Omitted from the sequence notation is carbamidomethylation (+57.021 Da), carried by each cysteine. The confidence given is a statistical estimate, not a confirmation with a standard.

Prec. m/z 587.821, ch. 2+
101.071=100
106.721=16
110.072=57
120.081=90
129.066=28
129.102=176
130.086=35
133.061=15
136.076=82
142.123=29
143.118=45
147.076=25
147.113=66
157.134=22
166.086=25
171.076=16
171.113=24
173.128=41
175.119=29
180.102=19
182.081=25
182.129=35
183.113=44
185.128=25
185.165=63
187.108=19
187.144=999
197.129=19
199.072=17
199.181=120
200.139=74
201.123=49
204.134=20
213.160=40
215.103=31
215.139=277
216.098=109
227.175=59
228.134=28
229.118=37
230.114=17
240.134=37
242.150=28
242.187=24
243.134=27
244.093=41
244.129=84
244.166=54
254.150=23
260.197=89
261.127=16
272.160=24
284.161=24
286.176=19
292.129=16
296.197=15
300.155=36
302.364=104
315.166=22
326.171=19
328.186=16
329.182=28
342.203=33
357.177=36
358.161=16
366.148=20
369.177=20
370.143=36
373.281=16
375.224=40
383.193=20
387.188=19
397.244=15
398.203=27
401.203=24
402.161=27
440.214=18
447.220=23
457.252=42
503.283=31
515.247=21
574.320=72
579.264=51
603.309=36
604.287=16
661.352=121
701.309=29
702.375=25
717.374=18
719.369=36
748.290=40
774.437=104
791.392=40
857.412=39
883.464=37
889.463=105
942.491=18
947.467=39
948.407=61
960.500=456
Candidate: TIADLSAQDLK [0.99]
Molecular formula: C50H87N13O19; Share of listed intensity explained: 59%; Precursor neutral mass: 1173.627 Da
Fragment annotation:
a2 187.144
y9 960.500
b2 215.139
y1-H2O 129.102
y6 661.352
internal QD-CO 216.098
y8 889.463
y7 774.437
imm. Q 101.071
y2 260.197
y5 574.320
y1 147.113
internal LS 201.123
internal LS-H2O 183.113
internal LS-CO 173.128
internal QD 244.093
y3 375.224
internal DL 229.118
internal QDL 357.177
internal IAD 300.155
y1-NH3 130.086
y4 503.283
internal SAQD 402.161
internal IA 185.128
internal LSA 272.160
b4 401.203
y2-H2O 242.187
internal LSA-H2O 254.150
internal IA-CO 157.134
b4-H2O 383.193
internal ADLS 387.188
b3 286.176
b2-H2O 197.129
y9-H2O 942.491

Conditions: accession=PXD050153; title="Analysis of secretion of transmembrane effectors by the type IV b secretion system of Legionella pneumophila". Species: Legionella pneumophila. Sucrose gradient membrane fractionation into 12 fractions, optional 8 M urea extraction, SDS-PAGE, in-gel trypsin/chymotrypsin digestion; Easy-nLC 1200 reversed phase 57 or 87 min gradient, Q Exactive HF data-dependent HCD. The proteins had been digested by trypsin. The data were collected using HCD fragmentation.